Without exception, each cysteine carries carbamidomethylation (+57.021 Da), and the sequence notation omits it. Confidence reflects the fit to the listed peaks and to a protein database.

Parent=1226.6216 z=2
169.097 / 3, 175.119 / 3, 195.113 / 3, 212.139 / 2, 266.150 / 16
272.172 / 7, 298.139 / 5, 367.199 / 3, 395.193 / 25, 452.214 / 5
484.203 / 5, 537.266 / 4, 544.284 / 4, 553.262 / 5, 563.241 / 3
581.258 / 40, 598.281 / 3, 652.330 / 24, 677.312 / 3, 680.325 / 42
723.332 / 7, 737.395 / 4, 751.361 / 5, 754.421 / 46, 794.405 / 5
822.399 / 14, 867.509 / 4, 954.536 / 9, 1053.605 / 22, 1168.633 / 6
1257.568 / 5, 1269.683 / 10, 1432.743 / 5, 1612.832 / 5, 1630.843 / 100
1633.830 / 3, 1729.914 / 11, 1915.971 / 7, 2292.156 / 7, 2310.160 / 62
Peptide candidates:
#1 AAPPAEGEVPTYTDVSIPLGSQPR (99%)
Formula: C108H170N28O37; Theoretical neutral mass: 2451.2282 Da; Error: +0.2 ppm; Matched intensity: 83%; Bond coverage: 14 of 23; Protein: Actin-interacting protein 1 (LOC118277804, A0A9R0EYT5); Protein's organism: Spodoptera frugiperda; Order taken from the database: P3-E6, G7-E8, P10-T11, P18-L19, G20-Q22
Fragment ions: y15 1630.843, y22 2310.160, y7 754.421, internal-PPAEGE 581.258, internal-PPAE 395.193, y10 1053.605, internal-APP 266.150, b9 822.399, y16 1729.914, y12 1269.683, y9 954.536, b8 723.332, y2 272.172, y22-18 2292.156, y18 1915.971, y11 1168.633, internal-PPAEG 452.214, a9 794.405, y13 1432.743, internal-PAE 298.139, internal-PAEGE 484.203, y15-18 1612.832, b6 537.266, y7-17 737.395, y5 544.284, y8 867.509, internal-AP 169.097, y1 175.119, internal-PTYTDV 677.312, internal-PP 195.113, a3 212.139

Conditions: Species in the dataset: Spodoptera frugiperda and Trichoplusia ni. Sample conditions: strain: Sf21; material: cells; extract: tryptic peptides, high pH reversed-phase prefractionated; method: MaxQuant Andromeda peak list, HCD FTMS. Proteins were proteolysed with trypsin. The software merged each recognised isotope cluster into one peak at charge 1.